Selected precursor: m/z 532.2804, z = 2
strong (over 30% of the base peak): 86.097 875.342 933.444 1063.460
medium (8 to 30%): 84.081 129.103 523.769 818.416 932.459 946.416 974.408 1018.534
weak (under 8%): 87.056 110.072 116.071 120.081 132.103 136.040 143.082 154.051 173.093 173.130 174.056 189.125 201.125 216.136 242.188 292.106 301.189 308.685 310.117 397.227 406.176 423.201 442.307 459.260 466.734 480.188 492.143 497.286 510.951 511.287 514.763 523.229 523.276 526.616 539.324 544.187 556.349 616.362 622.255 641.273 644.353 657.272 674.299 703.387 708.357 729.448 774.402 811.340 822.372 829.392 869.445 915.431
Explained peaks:
ion	m/z
y(1)	132.103
y(5)	622.255
y(7)	822.372
b(2)	242.188
b(4)	442.307
b(5)	556.349
b(6)	703.387
b(7)	818.416
b(8)	932.459
b(8)^2	466.734
b(5)-17	539.324
b(8)-17	915.431
prec-18^2	523.276
prec-17^2	523.769
imm(K-17)	84.081
imm(L/I)	86.097
imm(N)	87.056
Suggested sequence: KLSLNM[+15.9949]DNL
Assignment confidence: 0.90
Modified residues: oxidation on M6
Bonds covered: 6 of 8
Measured neutral mass: 1062.546 Da
Order taken from the database: K1-L2, S3-L4

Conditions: The sample is from Homo sapiens. Sample details: run type: fraction series; strain: SK-N-MC expressing HLA-A*02:01; material: cells; health: Ewing sarcoma; treatment: untreated; extract: HLA class I peptides (bb7.2 immunoprecipitation); fraction: 4. Protease treatment was omitted before the peptides were measured. MS/MS acquired on Orbitrap Fusion.